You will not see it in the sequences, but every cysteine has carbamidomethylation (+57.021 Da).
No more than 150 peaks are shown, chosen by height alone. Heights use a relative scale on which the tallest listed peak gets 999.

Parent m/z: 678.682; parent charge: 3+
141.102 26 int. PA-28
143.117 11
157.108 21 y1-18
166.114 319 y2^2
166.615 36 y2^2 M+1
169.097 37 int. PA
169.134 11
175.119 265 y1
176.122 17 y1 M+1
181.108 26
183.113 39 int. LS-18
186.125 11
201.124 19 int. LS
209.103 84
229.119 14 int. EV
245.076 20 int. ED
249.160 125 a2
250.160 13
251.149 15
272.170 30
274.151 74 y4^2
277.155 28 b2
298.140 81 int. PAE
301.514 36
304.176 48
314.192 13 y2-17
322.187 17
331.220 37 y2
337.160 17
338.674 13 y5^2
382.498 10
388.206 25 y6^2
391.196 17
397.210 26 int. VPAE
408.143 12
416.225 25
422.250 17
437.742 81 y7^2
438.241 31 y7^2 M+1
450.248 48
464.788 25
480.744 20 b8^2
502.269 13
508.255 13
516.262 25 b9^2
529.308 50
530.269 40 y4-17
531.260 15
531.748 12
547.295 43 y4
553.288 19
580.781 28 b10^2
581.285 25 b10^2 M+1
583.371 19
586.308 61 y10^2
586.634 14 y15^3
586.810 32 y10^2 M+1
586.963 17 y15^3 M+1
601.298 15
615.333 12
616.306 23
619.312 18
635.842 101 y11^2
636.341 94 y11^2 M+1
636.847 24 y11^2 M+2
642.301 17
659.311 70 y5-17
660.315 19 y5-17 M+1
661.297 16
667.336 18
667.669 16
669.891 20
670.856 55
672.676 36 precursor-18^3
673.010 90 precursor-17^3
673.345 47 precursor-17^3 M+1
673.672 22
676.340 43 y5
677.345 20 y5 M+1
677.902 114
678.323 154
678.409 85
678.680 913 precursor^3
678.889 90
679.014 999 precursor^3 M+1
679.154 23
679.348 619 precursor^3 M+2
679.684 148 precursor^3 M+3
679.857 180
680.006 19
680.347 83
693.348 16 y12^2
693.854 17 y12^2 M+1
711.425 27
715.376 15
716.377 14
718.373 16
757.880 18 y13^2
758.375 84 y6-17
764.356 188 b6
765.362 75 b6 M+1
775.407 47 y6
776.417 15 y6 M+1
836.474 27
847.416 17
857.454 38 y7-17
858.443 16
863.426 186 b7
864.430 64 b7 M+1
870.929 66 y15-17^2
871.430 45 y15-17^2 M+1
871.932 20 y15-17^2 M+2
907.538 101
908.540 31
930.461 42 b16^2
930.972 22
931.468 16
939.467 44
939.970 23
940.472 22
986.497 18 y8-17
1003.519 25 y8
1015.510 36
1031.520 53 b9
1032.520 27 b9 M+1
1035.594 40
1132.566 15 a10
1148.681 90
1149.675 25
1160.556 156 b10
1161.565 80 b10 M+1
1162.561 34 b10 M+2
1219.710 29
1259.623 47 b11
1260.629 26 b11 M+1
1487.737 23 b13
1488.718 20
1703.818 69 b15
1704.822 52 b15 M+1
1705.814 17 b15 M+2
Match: YLSREDVPAEVVESERR - 99%
Modified residues: none; Monoisotopic mass: 2033.0178 Da; Explained intensity: 74%; Bond coverage: 13 of 16; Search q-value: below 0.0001; Observed mass: 2033.024 Da

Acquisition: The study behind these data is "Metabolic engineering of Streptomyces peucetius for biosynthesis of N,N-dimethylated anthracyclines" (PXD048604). Material from Streptomyces peucetius subsp. caesius was analysed. The digest was prepared with trypsin. The mass spectrometer used was Q Exactive HF, with HCD as the fragmentation method.